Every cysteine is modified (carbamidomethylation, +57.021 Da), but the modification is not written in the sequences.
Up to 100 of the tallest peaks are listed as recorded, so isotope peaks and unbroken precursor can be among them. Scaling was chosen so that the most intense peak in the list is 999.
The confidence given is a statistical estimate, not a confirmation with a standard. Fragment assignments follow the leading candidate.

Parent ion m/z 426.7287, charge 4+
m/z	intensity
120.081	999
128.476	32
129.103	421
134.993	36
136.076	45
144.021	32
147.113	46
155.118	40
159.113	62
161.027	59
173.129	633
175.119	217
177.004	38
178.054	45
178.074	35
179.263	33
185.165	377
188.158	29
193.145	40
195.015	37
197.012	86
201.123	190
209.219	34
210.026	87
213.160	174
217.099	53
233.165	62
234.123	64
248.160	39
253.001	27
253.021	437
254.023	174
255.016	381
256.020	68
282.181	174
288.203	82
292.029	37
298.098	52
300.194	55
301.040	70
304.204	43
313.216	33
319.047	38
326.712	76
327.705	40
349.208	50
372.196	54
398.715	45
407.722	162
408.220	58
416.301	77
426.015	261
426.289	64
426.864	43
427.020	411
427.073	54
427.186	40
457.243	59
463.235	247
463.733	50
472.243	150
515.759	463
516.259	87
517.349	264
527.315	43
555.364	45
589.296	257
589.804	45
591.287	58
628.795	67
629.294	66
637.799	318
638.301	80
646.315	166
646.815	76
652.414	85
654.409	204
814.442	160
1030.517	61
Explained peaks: 175.119 y1 +R, 288.203 y2 +I, 416.301 y3 +K, 517.349 y4 +T, 654.409 y5 +H, 327.705 y5 2+, 814.442 y6 +C, 407.722 y6 2+, 472.243 y7 2+ +E, 1030.517 y8 +S, 515.759 y8 2+, 589.296 y9 2+ +F, 646.315 y10 2+ +N, 213.160 b2 +VL, 300.194 b3 +S, 527.315 b5 +LN, 398.715 y6-H2O 2+, 463.235 y7-H2O 2+, 637.799 y10-NH3 2+, 282.181 b3-H2O, 185.165 a2, 173.129 int LS-CO, 201.123 int LS, 298.098 int CH, 120.081 imm. F, 408.220 y6 2+ isotope, 463.733 y7-H2O 2+ isotope, 516.259 y8 2+ isotope, 589.804 y9 2+ isotope, 638.301 y10-NH3 2+ isotope, 646.815 y10 2+ isotope
Peptide call: VLSLNFSECHTKIR
Conf.: confident, 99%
PTMs: only the fixed ones | Matched intensity: 59% | Source protein: Ras GTPase-activating protein-binding protein 2 (G3BP2, Q9UN86) | Species: Homo sapiens | Observed mass: 1702.886 Da | Residues the ladder does not order: V1-L2

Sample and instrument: The specimen is from Homo sapiens. Sample details: material: cell lysate; treatment: Semliki forest virus infection; extract: anti-HA immunoprecipitation. The mass spectrometer was Q Exactive.